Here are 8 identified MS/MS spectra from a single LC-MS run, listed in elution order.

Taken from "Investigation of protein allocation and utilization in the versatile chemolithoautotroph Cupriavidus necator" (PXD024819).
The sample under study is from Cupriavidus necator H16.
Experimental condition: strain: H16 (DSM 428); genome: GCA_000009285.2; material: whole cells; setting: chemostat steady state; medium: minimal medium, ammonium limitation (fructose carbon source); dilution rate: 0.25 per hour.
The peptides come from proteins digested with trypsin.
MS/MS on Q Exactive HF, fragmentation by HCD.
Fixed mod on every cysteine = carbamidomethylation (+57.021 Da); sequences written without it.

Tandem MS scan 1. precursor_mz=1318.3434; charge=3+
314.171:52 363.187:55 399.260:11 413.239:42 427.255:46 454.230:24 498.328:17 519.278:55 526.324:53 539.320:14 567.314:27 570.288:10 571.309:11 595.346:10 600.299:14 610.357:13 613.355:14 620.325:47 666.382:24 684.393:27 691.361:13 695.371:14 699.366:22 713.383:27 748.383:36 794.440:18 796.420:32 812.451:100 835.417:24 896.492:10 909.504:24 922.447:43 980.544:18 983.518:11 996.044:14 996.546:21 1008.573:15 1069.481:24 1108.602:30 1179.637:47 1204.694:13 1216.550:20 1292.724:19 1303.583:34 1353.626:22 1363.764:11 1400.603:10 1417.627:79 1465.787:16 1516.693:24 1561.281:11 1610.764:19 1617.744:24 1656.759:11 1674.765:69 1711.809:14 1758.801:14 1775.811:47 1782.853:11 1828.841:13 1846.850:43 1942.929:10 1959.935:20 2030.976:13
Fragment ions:
* 314.171 = b3
* 363.187 = y3
* 399.260 = a4
* 413.239 = internal AELV
* 427.255 = b4
* 498.328 = a5
* 519.278 = y5
* 526.324 = b5
* 539.320 = internal PVTIQ
* 595.346 = b6-H2O
* 610.357 = internal PVTIQA
* 613.355 = b6
* 620.325 = y6
* 666.382 = b7-H2O
* 684.393 = b7
* 691.361 = y7
* 748.383 = y8
* 794.440 = b8-H2O
* 812.451 = b8
* 835.417 = y9
* 909.504 = b9
* 922.447 = y10
* 1008.573 = b10
* 1069.481 = y11
* 1204.694 = b12-H2O
* 1216.550 = y12
* 1303.583 = y13
* 1353.626 = y14-CH4SO
* 1400.603 = y14-NH3
* 1417.627 = y14
* 1516.693 = y15
* 1561.281 = y32-NH3++
* 1610.764 = y17-CH4SO
* 1617.744 = y16
* 1656.759 = y17-H2O
* 1674.765 = y17
* 1711.809 = y18-CH4SO
* 1775.811 = y18
* 1782.853 = y19-CH4SO
* 1828.841 = y19-H2O
* 1846.850 = y19
* 1959.935 = y20
* 2030.976 = y21
Best hit: IAELVSAQPVTIQAADLAQALATGTVNSFM[+15.9949]SSGATGVDTK with an M+3 precursor
Reliability: 99%

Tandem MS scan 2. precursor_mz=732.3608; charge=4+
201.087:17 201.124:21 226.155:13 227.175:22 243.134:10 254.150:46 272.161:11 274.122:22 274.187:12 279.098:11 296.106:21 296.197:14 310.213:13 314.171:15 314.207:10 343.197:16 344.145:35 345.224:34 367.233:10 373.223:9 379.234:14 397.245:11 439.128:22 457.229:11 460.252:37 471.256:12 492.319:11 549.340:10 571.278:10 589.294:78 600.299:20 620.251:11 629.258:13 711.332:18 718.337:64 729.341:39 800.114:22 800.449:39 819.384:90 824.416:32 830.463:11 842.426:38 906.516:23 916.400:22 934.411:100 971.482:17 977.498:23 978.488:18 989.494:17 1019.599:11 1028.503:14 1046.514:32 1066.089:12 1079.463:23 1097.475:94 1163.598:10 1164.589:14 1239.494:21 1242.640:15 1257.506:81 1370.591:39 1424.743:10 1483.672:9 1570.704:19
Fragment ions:
* 201.124 = internal TV
* 227.175 = internal II
* 243.134 = internal EI
* 254.150 = b3-H2O
* 272.161 = b3
* 274.122 = internal IC
* 274.187 = y2
* 279.098 = internal YD
* 296.197 = internal LSI-H2O
* 310.213 = internal PVL
* 314.207 = internal LSI
* 343.197 = b4
* 345.224 = y3
* 367.233 = internal GPVL
* 397.245 = internal PVLS
* 439.128 = internal CYD
* 460.252 = y4
* 471.256 = b5
* 571.278 = y5-H2O
* 589.294 = y5
* 600.299 = b6
* 620.251 = y10-H2O++
* 629.258 = y10++
* 711.332 = b7-H2O
* 718.337 = y6
* 729.341 = b7
* 819.384 = y7
* 824.416 = b8-H2O
* 842.426 = b8
* 916.400 = y8-H2O
* 934.411 = y8
* 971.482 = b9-H2O
* 989.494 = b9
* 1028.503 = b10-H2O
* 1046.514 = b10
* 1079.463 = y9-H2O
* 1097.475 = y9
* 1239.494 = y10-H2O
* 1242.640 = b12
* 1257.506 = y10
* 1370.591 = y11
* 1424.743 = b14-H2O
* 1483.672 = y12
* 1570.704 = y13
Best hit: ATVAQEEIFGPVLSIICYDTEEDAVR with an M+1 precursor
Reliability: 99%

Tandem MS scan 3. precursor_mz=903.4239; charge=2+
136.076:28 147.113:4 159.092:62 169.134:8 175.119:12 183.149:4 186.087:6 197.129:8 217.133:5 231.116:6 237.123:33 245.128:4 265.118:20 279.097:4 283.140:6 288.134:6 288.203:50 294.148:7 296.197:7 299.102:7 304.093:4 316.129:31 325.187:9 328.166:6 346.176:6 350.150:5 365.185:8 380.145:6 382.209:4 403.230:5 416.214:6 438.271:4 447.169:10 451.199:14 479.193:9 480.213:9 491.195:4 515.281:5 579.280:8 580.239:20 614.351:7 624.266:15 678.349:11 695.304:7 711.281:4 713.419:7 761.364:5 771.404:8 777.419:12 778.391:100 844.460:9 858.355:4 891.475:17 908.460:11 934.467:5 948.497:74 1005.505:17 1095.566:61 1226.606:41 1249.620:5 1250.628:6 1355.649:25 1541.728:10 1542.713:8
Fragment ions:
* 136.076 = Imm-Y
* 159.092 = Imm-W
* 175.119 = y1
* 237.123 = a2
* 265.118 = b2
* 288.134 = internal WE-CO
* 288.203 = y2
* 316.129 = internal WE
* 350.150 = internal YW
* 403.230 = y3
* 447.169 = internal WEM
* 451.199 = b3
* 479.193 = internal YWE
* 491.195 = internal PMFD
* 580.239 = b4
* 711.281 = b5
* 761.364 = y6-NH3
* 778.391 = y6
* 858.355 = b6
* 891.475 = y7
* 948.497 = y8
* 1095.566 = y9
* 1226.606 = y10
* 1355.649 = y11
* 1541.728 = y12
Best hit: TYWEMFGLPMFDLR
Reliability: 99%

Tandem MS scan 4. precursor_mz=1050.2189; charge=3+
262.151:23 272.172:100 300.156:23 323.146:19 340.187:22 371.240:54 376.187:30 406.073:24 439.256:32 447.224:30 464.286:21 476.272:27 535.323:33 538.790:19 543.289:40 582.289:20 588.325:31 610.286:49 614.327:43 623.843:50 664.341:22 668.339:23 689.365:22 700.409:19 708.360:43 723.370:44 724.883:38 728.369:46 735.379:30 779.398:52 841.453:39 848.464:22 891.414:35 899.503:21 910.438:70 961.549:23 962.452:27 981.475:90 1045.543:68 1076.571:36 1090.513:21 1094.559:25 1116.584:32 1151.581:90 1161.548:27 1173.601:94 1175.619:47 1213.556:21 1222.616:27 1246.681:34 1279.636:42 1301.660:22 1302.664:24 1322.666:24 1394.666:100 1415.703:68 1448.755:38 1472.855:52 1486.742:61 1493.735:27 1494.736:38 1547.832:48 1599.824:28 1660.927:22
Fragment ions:
* 272.172 = y2
* 300.156 = internal DIA
* 323.146 = b3
* 371.240 = y3
* 538.790 = b10++
* 543.289 = y5
* 588.325 = b11++
* 614.327 = y6
* 623.843 = b12++
* 664.341 = b6
* 689.365 = b13++
* 708.360 = y14++
* 724.883 = b14++
* 728.369 = y7
* 735.379 = b7
* 841.453 = y8
* 848.464 = b8
* 961.549 = b9
* 1045.543 = y10
* 1076.571 = b10
* 1116.584 = y11
* 1173.601 = y12
* 1246.681 = b12
* 1301.660 = y13
* 1302.664 = y13 13C
* 1415.703 = y14
* 1448.755 = b14
* 1486.742 = y15
* 1547.832 = b15
* 1599.824 = y16
Best hit: GQHIDIALLDVAMAVLANQGAGFLNAGDVPR with an M+2 precursor
Reliability: 99%

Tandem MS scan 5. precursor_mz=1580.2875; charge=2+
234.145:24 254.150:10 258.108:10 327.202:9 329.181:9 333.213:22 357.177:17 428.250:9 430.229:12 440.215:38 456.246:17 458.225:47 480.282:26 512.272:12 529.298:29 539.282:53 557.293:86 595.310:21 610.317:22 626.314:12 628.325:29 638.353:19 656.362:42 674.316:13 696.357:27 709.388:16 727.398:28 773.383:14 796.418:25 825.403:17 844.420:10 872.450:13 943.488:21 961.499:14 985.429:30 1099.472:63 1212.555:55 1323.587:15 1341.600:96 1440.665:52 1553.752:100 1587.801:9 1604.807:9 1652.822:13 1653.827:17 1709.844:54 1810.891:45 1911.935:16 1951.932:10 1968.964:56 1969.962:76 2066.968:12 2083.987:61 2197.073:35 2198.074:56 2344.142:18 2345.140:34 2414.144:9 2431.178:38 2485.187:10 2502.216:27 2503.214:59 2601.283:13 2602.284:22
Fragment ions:
* 234.145 = y2
* 254.150 = b3-H2O
* 258.108 = internal AEG
* 327.202 = internal GVVA
* 333.213 = y3
* 357.177 = internal ELN
* 430.229 = a5
* 440.215 = b5-H2O
* 456.246 = internal VELN
* 458.225 = b5
* 480.282 = y4
* 529.298 = a6
* 539.282 = b6-H2O
* 557.293 = b6
* 595.310 = y5
* 638.353 = b7-H2O
* 656.362 = b7
* 696.357 = y6
* 709.388 = b8-H2O
* 727.398 = b8
* 796.418 = b9-H2O
* 825.403 = y7
* 943.488 = b10-H2O
* 961.499 = b10
* 985.429 = y8
* 1099.472 = y9
* 1212.555 = y10
* 1323.587 = y11-H2O
* 1341.600 = y11
* 1440.665 = y12
* 1553.752 = y13
* 1604.807 = b17
* 1652.822 = y14
* 1653.827 = y14 13C
* 1709.844 = y15
* 1810.891 = y16
* 1911.935 = y17
* 1951.932 = y18-NH3
* 1968.964 = y18
* 1969.962 = y18 13C
* 2066.968 = y19-NH3
* 2083.987 = y19
* 2197.073 = y20
* 2198.074 = y20 13C
* 2344.142 = y21
* 2345.140 = y21 13C
* 2414.144 = y22-NH3
* 2431.178 = y22
* 2485.187 = y23-NH3
* 2502.216 = y23
* 2503.214 = y23 13C
* 2601.283 = y24
* 2602.284 = y24 13C
Best hit: VTAEGVVASFIDGTTGVLVELNCETDFVSK with an M+2 precursor
Reliability: 98%

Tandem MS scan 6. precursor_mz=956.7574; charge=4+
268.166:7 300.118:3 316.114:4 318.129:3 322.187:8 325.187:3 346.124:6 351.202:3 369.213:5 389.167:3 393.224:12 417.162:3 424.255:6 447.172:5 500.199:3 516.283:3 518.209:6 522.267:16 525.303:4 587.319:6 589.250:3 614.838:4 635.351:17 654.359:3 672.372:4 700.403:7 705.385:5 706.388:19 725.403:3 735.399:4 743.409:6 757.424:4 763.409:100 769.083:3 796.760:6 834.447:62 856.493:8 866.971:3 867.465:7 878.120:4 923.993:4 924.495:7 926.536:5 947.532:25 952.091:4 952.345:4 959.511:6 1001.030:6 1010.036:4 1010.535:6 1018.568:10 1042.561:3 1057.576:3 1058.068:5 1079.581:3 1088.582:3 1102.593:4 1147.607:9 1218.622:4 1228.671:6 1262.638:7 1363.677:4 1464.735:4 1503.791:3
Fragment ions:
* 268.166 = internal PVA
* 300.118 = internal TTD-H2O
* 316.114 = internal DEA
* 318.129 = internal TTD
* 322.187 = y2
* 346.124 = internal TDE
* 369.213 = internal PVAT
* 389.167 = internal ATTD
* 393.224 = y3
* 417.162 = internal TDEA
* 424.255 = b5
* 447.172 = internal TTDE
* 516.283 = internal PVATF
* 522.267 = y4
* 525.303 = b6
* 587.319 = internal PVATFA
* 635.351 = y5
* 654.359 = b7-H2O
* 672.372 = b7
* 706.388 = y6
* 725.403 = b8-H2O
* 743.409 = b8
* 763.409 = y7
* 834.447 = y8
* 856.493 = b9
* 947.532 = y9
* 1018.568 = y10
* 1042.561 = b11
* 1147.607 = y11
* 1262.638 = y12
* 1363.677 = y13
* 1464.735 = y14
Best hit: GVPVATFAIGEAGAANAALHAIATLATTDEALAGALEAFR with an M+1 precursor
Reliability: 90%

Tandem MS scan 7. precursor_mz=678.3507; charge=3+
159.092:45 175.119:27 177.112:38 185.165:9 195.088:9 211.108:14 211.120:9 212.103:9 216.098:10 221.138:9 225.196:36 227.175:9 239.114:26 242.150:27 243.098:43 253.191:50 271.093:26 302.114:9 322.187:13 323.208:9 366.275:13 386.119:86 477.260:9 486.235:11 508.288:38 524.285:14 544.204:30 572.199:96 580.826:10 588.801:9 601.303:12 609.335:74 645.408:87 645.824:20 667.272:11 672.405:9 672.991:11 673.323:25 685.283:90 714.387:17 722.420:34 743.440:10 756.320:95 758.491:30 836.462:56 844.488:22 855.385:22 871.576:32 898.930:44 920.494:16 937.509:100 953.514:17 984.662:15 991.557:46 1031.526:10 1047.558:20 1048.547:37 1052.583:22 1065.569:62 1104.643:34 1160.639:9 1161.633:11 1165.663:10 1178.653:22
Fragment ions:
* 159.092 = Imm-W
* 175.119 = y1
* 216.098 = internal TN
* 242.150 = internal IQ
* 243.098 = a2
* 271.093 = b2
* 302.114 = internal DW
* 322.187 = y2
* 386.119 = b3
* 486.235 = internal DWLA
* 508.288 = y4
* 524.285 = y9-H2O++
* 544.204 = a4
* 572.199 = b4
* 580.826 = y10-H2O++
* 609.335 = y5
* 667.272 = b5-H2O
* 685.283 = b5
* 722.420 = y6
* 756.320 = b6
* 836.462 = y7
* 855.385 = b7
* 937.509 = y8
* 1047.558 = y9-H2O
* 1048.547 = y9-NH3
* 1065.569 = y9
* 1160.639 = y10-H2O
* 1161.633 = y10-NH3
* 1178.653 = y10
Best hit: [+26.0157]-DEDWLAVIQTNLTSVFR
Reliability: 85%

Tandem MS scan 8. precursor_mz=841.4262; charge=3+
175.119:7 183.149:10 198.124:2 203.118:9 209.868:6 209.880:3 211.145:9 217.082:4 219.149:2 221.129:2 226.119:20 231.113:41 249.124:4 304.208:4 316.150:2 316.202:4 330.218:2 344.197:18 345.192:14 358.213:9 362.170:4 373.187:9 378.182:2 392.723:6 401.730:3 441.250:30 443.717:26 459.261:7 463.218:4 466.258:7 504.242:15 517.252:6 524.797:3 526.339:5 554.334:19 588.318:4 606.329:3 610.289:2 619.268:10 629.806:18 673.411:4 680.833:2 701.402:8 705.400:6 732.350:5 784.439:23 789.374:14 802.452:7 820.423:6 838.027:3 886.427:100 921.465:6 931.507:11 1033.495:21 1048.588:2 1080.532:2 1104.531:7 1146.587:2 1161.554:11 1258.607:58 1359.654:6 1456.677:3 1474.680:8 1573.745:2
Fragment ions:
* 175.119 = y1
* 183.149 = internal LP-CO
* 203.118 = a2
* 211.145 = internal LP
* 217.082 = internal DT
* 221.129 = internal FT-CO
* 226.119 = internal PGA
* 231.113 = b2
* 249.124 = internal FT
* 316.150 = internal VDT
* 316.202 = a3
* 344.197 = b3
* 358.213 = internal PIF
* 362.170 = internal FVD
* 373.187 = internal PGAF
* 441.250 = b4
* 443.717 = y8++
* 459.261 = internal PIFT
* 463.218 = internal TFVD
* 504.242 = y4
* 517.252 = y9++
* 526.339 = a5
* 554.334 = b5
* 606.329 = internal PIFTF
* 619.268 = y5
* 629.806 = y12++
* 673.411 = a6
* 701.402 = b6
* 705.400 = internal PIFTFV
* 732.350 = y6
* 784.439 = b7-H2O
* 789.374 = y7
* 802.452 = b7
* 886.427 = y8
* 931.507 = b8-H2O
* 1033.495 = y9
* 1048.588 = b9
* 1104.531 = y10
* 1146.587 = y21++
* 1161.554 = y11
* 1258.607 = y12
* 1359.654 = y13
* 1456.677 = y14-H2O
* 1474.680 = y14
* 1573.745 = y15
Best hit: [+26.0157]-FGLPIFTFVDTPGAFPGIDAEER
Reliability: 90%